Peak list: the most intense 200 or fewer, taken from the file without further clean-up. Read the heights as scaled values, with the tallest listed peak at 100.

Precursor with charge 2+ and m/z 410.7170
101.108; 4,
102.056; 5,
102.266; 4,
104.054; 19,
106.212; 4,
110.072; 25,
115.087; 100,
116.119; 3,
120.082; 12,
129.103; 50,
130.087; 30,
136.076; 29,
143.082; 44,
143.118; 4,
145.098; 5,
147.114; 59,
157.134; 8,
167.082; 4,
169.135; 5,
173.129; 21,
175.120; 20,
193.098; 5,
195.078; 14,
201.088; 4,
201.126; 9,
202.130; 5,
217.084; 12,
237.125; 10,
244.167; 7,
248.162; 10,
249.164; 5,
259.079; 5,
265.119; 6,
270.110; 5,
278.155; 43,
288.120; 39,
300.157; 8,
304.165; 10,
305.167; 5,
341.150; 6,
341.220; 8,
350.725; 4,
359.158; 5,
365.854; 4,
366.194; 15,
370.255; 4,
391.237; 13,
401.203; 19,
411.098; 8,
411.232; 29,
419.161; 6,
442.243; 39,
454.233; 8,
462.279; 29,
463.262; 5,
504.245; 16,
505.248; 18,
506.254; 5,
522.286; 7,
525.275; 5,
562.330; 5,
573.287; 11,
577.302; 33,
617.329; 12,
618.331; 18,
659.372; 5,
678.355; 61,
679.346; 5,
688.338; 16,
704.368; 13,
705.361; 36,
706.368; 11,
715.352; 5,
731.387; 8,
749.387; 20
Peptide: AATDALMK [secure, 99%]
Modified residues: none | Monoisotopic mass: 819.4160 Da | Error: +4.1 ppm | Explained intensity: 53% | Bonds covered: 7 of 7 | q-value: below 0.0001 | From protein: Large ribosomal subunit protein mL44 (MRPL3, P36516) | Precursor neutral mass: 819.419 Da | Residues whose order the peaks leave open: none
What each peak is: 147.11 -> y1, 278.16 -> y2, 391.24 -> y3, 462.28 -> y4, 577.30 -> y5, 678.36 -> y6, 749.39 -> y7, 143.08 -> b2, 359.16 -> b4, 129.10 -> y1-H2O, 130.09 -> y1-NH3, 731.39 -> y7-H2O, 366.19 -> y7-H2O^2, 341.15 -> b4-H2O, 525.28 -> b6-H2O, 115.09 -> a2, 217.08 -> int TD, 270.11 -> int ATD-H2O, 288.12 -> int ATD, 300.16 -> int DAL, 401.20 -> int TDAL, 101.11 -> imm(K), 104.05 -> imm(M)

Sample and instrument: Derived from Saccharomyces cerevisiae. Conditions of this sample: material: mitochondria; genotype: fmp40 deletion; method: Orbitrap Exploris 480, DDA positive mode. Protease for the digest: trypsin. Fragment ions were generated by HCD.